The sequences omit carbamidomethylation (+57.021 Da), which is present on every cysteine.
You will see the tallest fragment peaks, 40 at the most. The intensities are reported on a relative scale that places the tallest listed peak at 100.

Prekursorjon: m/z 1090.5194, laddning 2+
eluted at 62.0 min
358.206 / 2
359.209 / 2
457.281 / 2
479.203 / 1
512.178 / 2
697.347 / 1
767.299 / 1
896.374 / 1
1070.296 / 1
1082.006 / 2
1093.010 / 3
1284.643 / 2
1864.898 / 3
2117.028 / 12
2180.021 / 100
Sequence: SVEYM[Oxidation]AAQGVEHLYEVGPGK (0.60); alternatively another sequence or form (0.40)
Observed mass: 2179.024 Da
Identified fragments: 358.206 (y4) | 457.281 (y5) | 479.203 (b4) | 896.374 (b8) | 1082.006 (parent-NH3++) | 1284.643 (y12) | 1864.898 (y17) | 2180.021 (parent)

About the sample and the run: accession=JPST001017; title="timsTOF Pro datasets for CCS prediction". In terms of species, the sample is from Escherichia coli. Tryptic digest of E. coli proteins, SCX StageTip fractionation, LC-MS/MS on timsTOF Pro with trapped ion mobility. Sample details: run type: fraction series; extract: tryptic digest, SCX StageTip fractionation; fraction: SCX fraction 1. Protein cleavage by trypsin. MS instrument: timsTOF Pro.